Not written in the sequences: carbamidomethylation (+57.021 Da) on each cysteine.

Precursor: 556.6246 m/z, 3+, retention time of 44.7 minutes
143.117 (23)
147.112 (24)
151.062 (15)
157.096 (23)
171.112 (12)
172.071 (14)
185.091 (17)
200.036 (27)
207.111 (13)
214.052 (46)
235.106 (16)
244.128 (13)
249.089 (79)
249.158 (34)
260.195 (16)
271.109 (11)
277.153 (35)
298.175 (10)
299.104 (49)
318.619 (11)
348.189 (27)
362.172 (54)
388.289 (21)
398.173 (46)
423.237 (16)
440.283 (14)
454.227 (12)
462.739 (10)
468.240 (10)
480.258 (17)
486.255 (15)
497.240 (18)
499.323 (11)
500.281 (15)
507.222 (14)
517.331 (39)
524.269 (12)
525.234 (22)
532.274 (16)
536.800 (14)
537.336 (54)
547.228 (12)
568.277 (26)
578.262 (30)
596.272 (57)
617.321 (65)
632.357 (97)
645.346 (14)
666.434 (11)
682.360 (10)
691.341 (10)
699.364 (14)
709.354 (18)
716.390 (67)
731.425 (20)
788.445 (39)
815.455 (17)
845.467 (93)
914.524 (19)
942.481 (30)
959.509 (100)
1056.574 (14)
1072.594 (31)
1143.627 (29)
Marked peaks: 147.112 (y1 +K) | 260.195 (y2 +L) | 388.289 (y3 +K) | 517.331 (y4 +E) | 632.357 (y5 +D) | 731.425 (y6 +V) | 788.445 (y7 +G) | 845.467 (y8 +G) | 423.237 (y8++) | 959.509 (y9 +N) | 480.258 (y9++) | 1072.594 (y10 +I) | 536.800 (y10++) | 1143.627 (y11 +A) | 249.089 (b2 +TM[+15.9949]) | 362.172 (b3 +L) | 525.234 (b4 +Y) | 596.272 (b5 +A) | 709.354 (b6 +I) | 499.323 (y4-H2O) | 942.481 (y9-NH3) | 185.091 (b2-CH4SO) | 298.175 (b3-CH4SO) | 507.222 (b4-H2O) | 532.274 (b5-CH4SO) | 578.262 (b5-H2O) | 691.341 (b6-H2O) | 497.240 (a4) | 568.277 (a5) | 157.096 (int(GV)) | 172.071 (int(NG)) | 207.111 (int(YA-CO)) | 235.106 (int(YA)) | 249.158 (int(LY-CO)) | 277.153 (int(LY)) | 348.189 (int(LYA)) | 486.255 (int(DEKL))
Leading candidate: TM[+15.9949]LYAINGGVDEKLK
Est. probability: 0.99
Chemical formula: C73H122N18O24S | Calculated mass: 1666.8600 Da | Error: -4.8 ppm | Intensity explained: 65% | Bond coverage: 13 of 14 | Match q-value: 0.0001

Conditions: Protease: trypsin. Mass spectrometer: Orbitrap Fusion Lumos. Fragmentation method: HCD.